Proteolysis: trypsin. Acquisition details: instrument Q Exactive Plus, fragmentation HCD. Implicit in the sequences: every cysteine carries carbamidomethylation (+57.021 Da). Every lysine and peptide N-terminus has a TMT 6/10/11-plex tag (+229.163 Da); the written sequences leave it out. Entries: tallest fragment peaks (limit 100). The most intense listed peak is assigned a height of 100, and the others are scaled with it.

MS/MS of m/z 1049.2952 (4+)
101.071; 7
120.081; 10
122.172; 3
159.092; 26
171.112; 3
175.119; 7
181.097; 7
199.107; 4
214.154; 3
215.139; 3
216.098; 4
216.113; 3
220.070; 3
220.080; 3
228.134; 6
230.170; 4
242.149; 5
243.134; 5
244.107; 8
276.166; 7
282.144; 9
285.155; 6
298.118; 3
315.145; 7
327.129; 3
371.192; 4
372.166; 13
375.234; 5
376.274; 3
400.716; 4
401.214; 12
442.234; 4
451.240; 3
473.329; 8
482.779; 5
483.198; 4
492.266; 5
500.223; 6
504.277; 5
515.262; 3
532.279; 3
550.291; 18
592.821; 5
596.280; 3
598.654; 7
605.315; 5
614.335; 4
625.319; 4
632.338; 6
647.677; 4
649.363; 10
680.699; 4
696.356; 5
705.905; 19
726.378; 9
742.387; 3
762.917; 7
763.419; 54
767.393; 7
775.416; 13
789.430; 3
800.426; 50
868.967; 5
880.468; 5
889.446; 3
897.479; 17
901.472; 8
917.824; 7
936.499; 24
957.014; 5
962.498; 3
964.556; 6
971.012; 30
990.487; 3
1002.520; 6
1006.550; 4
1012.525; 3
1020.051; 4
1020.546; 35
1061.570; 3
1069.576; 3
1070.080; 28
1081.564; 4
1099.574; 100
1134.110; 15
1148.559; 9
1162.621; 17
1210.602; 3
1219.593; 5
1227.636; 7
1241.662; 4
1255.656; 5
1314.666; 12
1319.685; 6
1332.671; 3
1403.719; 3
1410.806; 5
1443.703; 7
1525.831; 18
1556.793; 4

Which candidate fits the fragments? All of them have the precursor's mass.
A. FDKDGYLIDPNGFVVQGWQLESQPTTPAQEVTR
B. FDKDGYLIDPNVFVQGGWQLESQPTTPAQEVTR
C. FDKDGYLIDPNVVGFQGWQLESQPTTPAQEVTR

Answer: A, FDKDGYLIDPNGFVVQGWQLESQPTTPAQEVTR.

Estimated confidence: firm
Peak assignments: 1099.574 = y10, 763.419 = b9++, 800.426 = y7, 1020.546 = b14++, 971.012 = b13++, 1070.080 = b15++, 159.092 = immonium W, 705.905 = b8++, 550.291 = y10++, 1525.831 = b9, 897.479 = b12++, 1162.621 = b17++, 1134.110 = b16++, 372.166 = internal QGW, 1314.666 = y12, 120.081 = immonium F, 649.363 = b7++, 244.107 = internal GW, 901.472 = y8, 175.119 = y1, 315.145 = internal WQ, 101.071 = immonium Q, 1443.703 = y13, 1227.636 = y11, 276.166 = y2, 181.097 = internal PT-H2O, 964.556 = b4, 228.134 = internal VQ, 1319.685 = b19++, 1002.520 = y9, 285.155 = internal VQG, 632.338 = y5, 500.223 = internal QGWQ, 243.134 = internal LE, 482.779 = b4++, 605.315 = y11-H2O++, 375.234 = y3, 1255.656 = b18++, 504.277 = y4, 592.821 = b6++, 242.149 = internal QL, 492.266 = b2, 868.967 = b11++, 1410.806 = b8, 371.192 = internal QLE, 442.234 = y8-H2O++, 400.716 = y7++, 1556.793 = y14, 199.107 = internal PT, 614.335 = internal PNGFVV, 216.098 = internal SQ, 230.170 = intact tag, 1081.564 = y10-H2O, 515.262 = internal PNGFV, 214.154 = internal QL-CO, 215.139 = internal LE-CO, 962.498 = b13-NH3++, 216.113 = internal GW-CO, 327.129 = internal DPN, 1210.602 = y11-NH3, 171.112 = internal PT-CO, 451.240 = y8++, 1061.570 = b15-NH3++